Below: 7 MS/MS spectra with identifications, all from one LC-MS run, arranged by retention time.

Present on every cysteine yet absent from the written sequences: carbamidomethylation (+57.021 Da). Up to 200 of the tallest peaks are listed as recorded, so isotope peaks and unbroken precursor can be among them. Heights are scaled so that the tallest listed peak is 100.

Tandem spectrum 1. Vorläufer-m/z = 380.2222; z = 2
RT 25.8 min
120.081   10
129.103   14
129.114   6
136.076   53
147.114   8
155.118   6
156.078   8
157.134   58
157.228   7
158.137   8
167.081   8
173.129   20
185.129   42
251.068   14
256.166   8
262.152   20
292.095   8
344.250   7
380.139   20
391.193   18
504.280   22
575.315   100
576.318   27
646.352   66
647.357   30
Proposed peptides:
1. LAALESR (prob. 0.99)
Error: +1.6 ppm
Measured neutral mass: 758.430 Da
Ion assignments:
y2 +SR: 262.152
y3 +E: 391.193
y4 +L: 504.280
y5 +A: 575.315
y6 +A: 646.352
b2 +LA: 185.129
b3 +A: 256.166
a2: 157.134
Imm-R: 129.114
a2+i: 158.137
y5+i: 576.318
y6+i: 647.357

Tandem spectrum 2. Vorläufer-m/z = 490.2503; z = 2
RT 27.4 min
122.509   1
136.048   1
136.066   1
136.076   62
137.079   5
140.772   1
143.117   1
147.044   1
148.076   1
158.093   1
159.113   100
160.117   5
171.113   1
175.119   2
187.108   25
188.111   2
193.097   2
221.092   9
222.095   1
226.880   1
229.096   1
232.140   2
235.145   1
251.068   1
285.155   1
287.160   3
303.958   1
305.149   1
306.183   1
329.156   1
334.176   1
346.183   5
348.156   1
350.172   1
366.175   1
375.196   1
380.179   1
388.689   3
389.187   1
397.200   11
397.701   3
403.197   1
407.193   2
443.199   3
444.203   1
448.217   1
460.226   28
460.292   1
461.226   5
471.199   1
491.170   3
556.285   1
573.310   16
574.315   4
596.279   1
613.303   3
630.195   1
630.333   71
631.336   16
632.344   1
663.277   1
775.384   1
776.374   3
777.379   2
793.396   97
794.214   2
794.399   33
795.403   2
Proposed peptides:
1. SVYGINNGR (prob. 0.99)
Error: -2.3 ppm
Measured neutral mass: 978.486 Da
Ion assignments:
y1 +R: 175.119
y2 +G: 232.140
y3 +N: 346.183
y4 +N: 460.226
y5 +I: 573.310
y5²⁺: 287.160
y6 +G: 630.333
y7 +Y: 793.396
y7²⁺: 397.200
b2 +SV: 187.108
b3 +Y: 350.172
b4 +G: 407.193
y1-NH3: 158.093
y3-NH3: 329.156
y4-NH3: 443.199
y5-NH3: 556.285
y6-NH3: 613.303
y7-NH3: 776.374
y7-NH3²⁺: 388.689
a2: 159.113
GI-CO internal: 143.117
GI internal: 171.113
YG-CO internal: 193.097
YG internal: 221.092
GIN internal: 285.155
YGI internal: 334.176
YGIN internal: 448.217
Imm-Y: 136.076
Imm-Y+i: 137.079
a2+i: 160.117
b2+i: 188.111
YG internal+i: 222.095
y7-NH3²⁺+i: 389.187
y7²⁺+i: 397.701
y4-NH3+i: 444.203
y4+i: 461.226
y5+i: 574.315
y6+i: 631.336
y6+2i: 632.344
y7-NH3+i: 777.379
y7+i: 794.399
y7+2i: 795.403

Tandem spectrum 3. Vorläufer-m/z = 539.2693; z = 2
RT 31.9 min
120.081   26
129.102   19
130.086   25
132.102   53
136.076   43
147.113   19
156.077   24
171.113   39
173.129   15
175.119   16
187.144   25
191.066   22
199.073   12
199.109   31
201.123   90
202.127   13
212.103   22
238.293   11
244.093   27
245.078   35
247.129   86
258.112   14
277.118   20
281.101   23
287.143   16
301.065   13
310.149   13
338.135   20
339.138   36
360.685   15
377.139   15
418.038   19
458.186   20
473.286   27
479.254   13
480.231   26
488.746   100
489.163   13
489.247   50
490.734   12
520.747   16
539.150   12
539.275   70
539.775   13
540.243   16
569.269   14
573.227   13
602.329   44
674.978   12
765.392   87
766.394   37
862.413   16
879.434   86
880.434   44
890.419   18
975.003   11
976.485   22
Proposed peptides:
1. TPNYENIAR (prob. 0.99)
Error: -1.0 ppm
Measured neutral mass: 1076.524 Da
Ion assignments:
y1 +R: 175.119
y4 +NIA: 473.286
y5 +E: 602.329
y6 +Y: 765.392
y7 +N: 879.434
y8 +P: 976.485
y8²⁺: 488.746
b2 +TP: 199.109
y7-NH3: 862.413
y8-NH3²⁺: 480.231
a2: 171.113
prec²⁺: 539.275
Imm-Y: 136.076
y8²⁺+i: 489.247
prec²⁺+i: 539.775
y6+i: 766.394
y7+i: 880.434

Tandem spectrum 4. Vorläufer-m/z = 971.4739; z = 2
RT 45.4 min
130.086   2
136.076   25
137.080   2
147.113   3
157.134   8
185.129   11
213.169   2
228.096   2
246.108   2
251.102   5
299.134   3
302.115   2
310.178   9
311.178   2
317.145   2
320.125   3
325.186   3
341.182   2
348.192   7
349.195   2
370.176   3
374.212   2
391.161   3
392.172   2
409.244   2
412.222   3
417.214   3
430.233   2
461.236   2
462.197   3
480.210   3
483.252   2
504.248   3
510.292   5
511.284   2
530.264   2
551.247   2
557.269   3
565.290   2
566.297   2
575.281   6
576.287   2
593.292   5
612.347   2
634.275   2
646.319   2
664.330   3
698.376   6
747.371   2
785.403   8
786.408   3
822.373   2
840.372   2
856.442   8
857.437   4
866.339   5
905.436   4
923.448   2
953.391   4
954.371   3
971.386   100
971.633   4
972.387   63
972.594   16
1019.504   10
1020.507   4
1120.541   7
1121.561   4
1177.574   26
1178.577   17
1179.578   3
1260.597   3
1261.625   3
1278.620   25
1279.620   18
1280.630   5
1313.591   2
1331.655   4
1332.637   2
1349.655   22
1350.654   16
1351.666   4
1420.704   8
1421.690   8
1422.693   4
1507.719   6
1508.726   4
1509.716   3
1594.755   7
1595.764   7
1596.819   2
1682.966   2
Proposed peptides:
1. ALYSSAATGTYASSTTVYK (prob. 0.99)
Error: -1.8 ppm
Measured neutral mass: 1940.933 Da
Ion assignments:
y1 +K: 147.113
y2 +Y: 310.178
y3 +V: 409.244
y4 +T: 510.292
y6 +ST: 698.376
y7 +S: 785.403
y8 +A: 856.442
y9 +Y: 1019.504
y10 +T: 1120.541
y11 +G: 1177.574
y12 +T: 1278.620
y13 +A: 1349.655
y14 +A: 1420.704
y15 +S: 1507.719
y16 +S: 1594.755
b2 +AL: 185.129
b3 +Y: 348.192
b6 +SSA: 593.292
b7 +A: 664.330
b10 +TGT: 923.448
y1-NH3: 130.086
y12-H2O: 1260.597
y13-H2O: 1331.655
y13-NH3: 1332.637
b4-H2O: 417.214
b5-H2O: 504.248
b6-H2O: 575.281
b7-H2O: 646.319
b8-H2O: 747.371
b10-H2O: 905.436
b14-H2O: 1313.591
a2: 157.134
SSA-H2O internal: 228.096
SSA internal: 246.108
YS internal: 251.102
SSAA internal: 317.145
Imm-Y: 136.076
Imm-Y+i: 137.080
y2+i: 311.178
b3+i: 349.195
b6-H2O+i: 576.287
y7+i: 786.408
y8+i: 857.437
y9+i: 1020.507
y11+i: 1178.577
y11+2i: 1179.578
y12+i: 1279.620
y12+2i: 1280.630
y13+i: 1350.654
y13+2i: 1351.666
y15+i: 1508.726
y16+i: 1595.764

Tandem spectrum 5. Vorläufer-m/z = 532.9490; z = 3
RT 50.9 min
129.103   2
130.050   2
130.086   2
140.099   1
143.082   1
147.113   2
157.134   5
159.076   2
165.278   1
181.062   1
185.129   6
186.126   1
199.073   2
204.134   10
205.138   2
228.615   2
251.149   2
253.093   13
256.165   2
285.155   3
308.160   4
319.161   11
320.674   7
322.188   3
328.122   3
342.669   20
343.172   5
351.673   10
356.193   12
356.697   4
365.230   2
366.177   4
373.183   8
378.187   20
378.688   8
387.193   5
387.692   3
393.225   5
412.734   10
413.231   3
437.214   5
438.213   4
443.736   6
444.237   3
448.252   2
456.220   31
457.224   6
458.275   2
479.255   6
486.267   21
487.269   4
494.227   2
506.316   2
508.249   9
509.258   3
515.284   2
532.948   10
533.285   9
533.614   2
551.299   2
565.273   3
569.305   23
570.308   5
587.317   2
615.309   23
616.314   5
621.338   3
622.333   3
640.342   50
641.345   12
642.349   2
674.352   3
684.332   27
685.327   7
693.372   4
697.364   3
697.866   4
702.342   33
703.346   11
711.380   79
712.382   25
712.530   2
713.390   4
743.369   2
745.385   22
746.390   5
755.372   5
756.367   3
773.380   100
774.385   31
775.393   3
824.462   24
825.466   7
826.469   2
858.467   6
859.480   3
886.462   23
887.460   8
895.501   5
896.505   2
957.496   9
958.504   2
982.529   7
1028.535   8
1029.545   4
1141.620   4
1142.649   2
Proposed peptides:
1. RSEIESALAAIHDGK (prob. 0.99)
Error: -1.0 ppm
Measured neutral mass: 1595.825 Da
Ion assignments:
y1 +K: 147.113
y2 +G: 204.134
y3 +D: 319.161
y4 +H: 456.220
y4²⁺: 228.615
y5 +I: 569.305
y5²⁺: 285.155
y6 +A: 640.342
y6²⁺: 320.674
y7 +A: 711.380
y7²⁺: 356.193
y8 +L: 824.462
y8²⁺: 412.734
y9 +A: 895.501
y9²⁺: 448.252
y10 +S: 982.529
b3 +RSE: 373.183
b4 +I: 486.267
b5 +E: 615.309
b5²⁺: 308.160
b6 +S: 702.342
b6²⁺: 351.673
b7 +A: 773.380
b7²⁺: 387.193
b8 +L: 886.462
b8²⁺: 443.736
b9 +A: 957.496
b9²⁺: 479.255
b10 +A: 1028.535
b11 +I: 1141.620
b13²⁺ +HD: 697.364
y1-H2O: 129.103
y1-NH3: 130.086
y2-H2O: 186.126
y5-H2O: 551.299
y6-H2O: 622.333
y7-H2O: 693.372
b6-H2O: 684.332
b6-H2O²⁺: 342.669
b7-H2O: 755.372
b7-H2O²⁺: 378.187
a4: 458.275
a5: 587.317
a7: 745.385
a8: 858.467
prec³⁺: 532.948
AA internal: 143.082
AL-CO internal: 157.134
SA internal: 159.076
AL internal: 185.129
IH internal: 251.149
HD internal: 253.093
ALA internal: 256.165
AIH internal: 322.188
IHD internal: 366.177
AAIH internal: 393.225
AIHD internal: 437.214
y2+i: 205.138
b6-H2O²⁺+i: 343.172
y7²⁺+i: 356.697
b7-H2O²⁺+i: 378.688
b7²⁺+i: 387.692
y8²⁺+i: 413.231
b8²⁺+i: 444.237
y4+i: 457.224
b4+i: 487.269
prec³⁺+i: 533.285
y5+i: 570.308
b5+i: 616.314
y6+i: 641.345
y6+2i: 642.349
b13²⁺+i: 697.866
b6+i: 703.346
y7+i: 712.382
y7+2i: 713.390
a7+i: 746.390
b7+i: 774.385
b7+2i: 775.393
y8+i: 825.466
y8+2i: 826.469
b8+i: 887.460
y9+i: 896.505
b9+i: 958.504
b10+i: 1029.545

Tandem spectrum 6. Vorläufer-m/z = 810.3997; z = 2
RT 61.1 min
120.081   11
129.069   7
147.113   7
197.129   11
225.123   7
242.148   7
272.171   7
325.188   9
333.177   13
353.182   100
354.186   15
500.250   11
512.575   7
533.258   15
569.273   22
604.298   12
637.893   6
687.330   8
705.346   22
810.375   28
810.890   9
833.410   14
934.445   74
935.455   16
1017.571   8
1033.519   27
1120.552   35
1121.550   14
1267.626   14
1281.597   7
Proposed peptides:
1. [Gln->pyro-Glu]-QLQFSVTQTAAEGEK (prob. 0.99)
Error: +0.6 ppm
Measured neutral mass: 1618.785 Da
Ion assignments:
y1 +K: 147.113
y3 +GE: 333.177
y5 +AE: 533.258
y6 +A: 604.298
y7 +T: 705.346
y8 +Q: 833.410
y9 +T: 934.445
y10 +V: 1033.519
y11 +S: 1120.552
y12 +F: 1267.626
b2 +[Gln->pyro-Glu]-QL: 225.123
b3 +Q: 353.182
b4 +F: 500.250
y7-H2O: 687.330
b5-H2O: 569.273
a2: 197.129
a3: 325.188
LQ internal: 242.148
Imm-F: 120.081
b3+i: 354.186
y9+i: 935.455
y11+i: 1121.550

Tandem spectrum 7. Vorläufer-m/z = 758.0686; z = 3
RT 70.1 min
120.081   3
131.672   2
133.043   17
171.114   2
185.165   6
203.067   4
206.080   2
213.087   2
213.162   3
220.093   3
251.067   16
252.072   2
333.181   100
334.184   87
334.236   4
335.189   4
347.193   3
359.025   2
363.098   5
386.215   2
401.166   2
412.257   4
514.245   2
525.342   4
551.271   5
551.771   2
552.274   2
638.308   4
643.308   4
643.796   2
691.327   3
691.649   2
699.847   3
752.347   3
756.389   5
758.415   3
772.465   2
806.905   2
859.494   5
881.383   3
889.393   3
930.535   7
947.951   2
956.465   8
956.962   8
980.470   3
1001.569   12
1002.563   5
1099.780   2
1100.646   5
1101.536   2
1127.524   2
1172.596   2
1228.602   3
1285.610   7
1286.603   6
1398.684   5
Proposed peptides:
1. VIAGAISSGCNAAVAASAQLLAEK (prob. 0.90)
Error: -2.3 ppm
Measured neutral mass: 2271.184 Da
Ion assignments:
y3 +AEK: 347.193
y7: 772.465
y8 +S: 859.494
y9 +A: 930.535
y10 +A: 1001.569
y11 +V: 1100.646
b2 +VI: 213.162
b5 +AGA: 412.257
b6 +I: 525.342
b12: 1101.536
b13 +A: 1172.596
a2: 185.165
Imm-C(cam): 133.043
Probable co-eluting peptide: SDCPDSTLLGTFVENHDNPR/3 at m/z 758.67, with b2 203.067, b3 363.098, y3 386.215, y5 638.308, y6 752.347, y9 1127.524, y12 1398.684

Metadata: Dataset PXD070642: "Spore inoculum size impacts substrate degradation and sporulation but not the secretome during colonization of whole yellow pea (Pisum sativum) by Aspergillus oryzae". Species listed for the study: Lathyrus oleraceus and Aspergillus oryzae RIB40. Proteins were proteolysed with trypsin. Note that the instrument was Orbitrap Exploris 480.